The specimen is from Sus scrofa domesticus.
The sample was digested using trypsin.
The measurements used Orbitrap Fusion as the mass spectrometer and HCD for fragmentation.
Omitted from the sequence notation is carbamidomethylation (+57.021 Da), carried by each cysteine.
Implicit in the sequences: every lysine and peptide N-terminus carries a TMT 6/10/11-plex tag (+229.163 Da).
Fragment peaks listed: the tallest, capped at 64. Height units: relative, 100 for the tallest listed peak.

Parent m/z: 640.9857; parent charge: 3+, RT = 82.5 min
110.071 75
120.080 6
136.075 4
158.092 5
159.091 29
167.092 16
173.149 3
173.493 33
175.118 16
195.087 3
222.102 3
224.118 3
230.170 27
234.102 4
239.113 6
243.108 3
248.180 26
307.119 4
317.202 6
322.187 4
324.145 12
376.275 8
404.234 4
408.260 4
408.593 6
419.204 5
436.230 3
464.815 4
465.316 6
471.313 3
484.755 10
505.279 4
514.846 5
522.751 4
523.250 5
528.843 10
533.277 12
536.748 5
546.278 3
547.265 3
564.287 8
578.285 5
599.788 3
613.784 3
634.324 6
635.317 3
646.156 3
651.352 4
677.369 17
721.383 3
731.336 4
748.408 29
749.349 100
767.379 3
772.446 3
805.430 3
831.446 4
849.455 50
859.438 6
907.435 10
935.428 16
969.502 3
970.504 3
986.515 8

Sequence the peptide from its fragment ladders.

Precursor neutral mass is 1919.935 Da (m/z 640.9857, charge state 3+).

y ladder, starting at 19.018 for water plus a proton, read from the C-terminus:
y1 175.118: +156.100 = R
y2 322.187: +147.069 = F
y3 436.230: +114.043 = N
y4 564.287: +128.057 = Q
y5 677.369: +113.082 = L/I
y6 748.408: +71.039 = A
y7 849.455: +101.047 = T
y8 986.515: +137.060 = H
MH+ minus the last y ion: 934.43 = a gap, left open

b ions, from the N-terminus, starting at a proton (1.007):
b1 317.202: +316.195 = S with the terminal +229.16
b2 404.234: +87.032 = S
b3 533.277: +129.043 = E
b4 634.324: +101.047 = T
b5 749.349: +115.025 = D
b6 935.428: +186.079 = W

The matching sequence is SSETDWHTAIQNFR, which has a calculated mass of 1919.933 Da. The masses do not tell L from I, so that choice is not read from the ladders.

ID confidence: 99%
Assignments:
749.349: b5
110.071: Imm-H
849.455: y7
159.091: Imm-W
748.408: y6
230.170: intact tag
677.369: y5
175.118: y1
935.428: b6
533.277: b3
324.145: internal-WH
484.755: y8-H2O++
907.435: a6
986.515: y8
564.287: y4
239.113: internal-HT
634.324: b4
120.080: Imm-F
317.202: b1
158.092: y1-NH3
419.204: y3-NH3
536.748: b7++
578.285: y9-NH3++
404.234: b2
731.336: b5-H2O
322.187: y2
831.446: y7-H2O
505.279: a3
243.108: internal-QN
547.265: y4-NH3
546.278: y4-H2O
613.784: b9-H2O++
436.230: y3